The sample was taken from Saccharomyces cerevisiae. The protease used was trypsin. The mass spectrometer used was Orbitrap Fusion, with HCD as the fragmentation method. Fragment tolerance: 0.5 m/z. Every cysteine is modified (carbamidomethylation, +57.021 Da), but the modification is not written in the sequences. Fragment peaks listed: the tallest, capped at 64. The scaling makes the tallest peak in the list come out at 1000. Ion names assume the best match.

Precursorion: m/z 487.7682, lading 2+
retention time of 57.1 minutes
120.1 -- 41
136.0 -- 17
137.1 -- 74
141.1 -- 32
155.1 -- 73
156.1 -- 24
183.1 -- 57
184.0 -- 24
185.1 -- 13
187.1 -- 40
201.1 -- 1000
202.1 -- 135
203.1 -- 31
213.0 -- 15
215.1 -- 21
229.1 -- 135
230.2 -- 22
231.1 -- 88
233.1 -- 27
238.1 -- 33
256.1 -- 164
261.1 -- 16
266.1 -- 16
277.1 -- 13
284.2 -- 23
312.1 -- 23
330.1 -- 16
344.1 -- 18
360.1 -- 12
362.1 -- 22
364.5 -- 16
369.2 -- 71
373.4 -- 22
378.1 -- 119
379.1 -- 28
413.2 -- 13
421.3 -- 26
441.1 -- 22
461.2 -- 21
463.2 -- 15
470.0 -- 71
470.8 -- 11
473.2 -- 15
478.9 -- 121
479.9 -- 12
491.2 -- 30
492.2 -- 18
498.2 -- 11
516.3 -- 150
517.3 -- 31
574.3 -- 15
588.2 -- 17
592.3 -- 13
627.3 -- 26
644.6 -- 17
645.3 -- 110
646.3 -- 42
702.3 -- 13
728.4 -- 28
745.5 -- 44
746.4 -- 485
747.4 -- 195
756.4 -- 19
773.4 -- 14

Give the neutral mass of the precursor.
973.522 Da = 2 × (m/z − 1.00728).

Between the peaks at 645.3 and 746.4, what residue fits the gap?
They sit 101.1 apart, and that matches threonine (T) (residue mass 101.0).

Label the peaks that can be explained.
120.1: F immonium
137.1: y1-H2O
155.1: y1
201.1: a2
229.1: b2
238.1: y2-H2O
256.1: y2
312.1: b3-H2O
369.2: y3
441.1: b4-H2O
478.9: parent-H2O²⁺
516.3: y4
517.3: y4 isotope
627.3: y5-H2O
645.3: y5
646.3: y5 isotope
728.4: y6-H2O
746.4: y6
747.4: y6 isotope

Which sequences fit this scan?
DLTEFLTK[+8.0142], 99%

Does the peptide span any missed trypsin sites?
The peptide contains none.

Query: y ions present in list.
y1, y2, y3, y4, y5 and y6.

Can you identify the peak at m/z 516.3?
The ion y4 accounts for m/z 516.3: the last 4 residues (FLTK), charge 1+.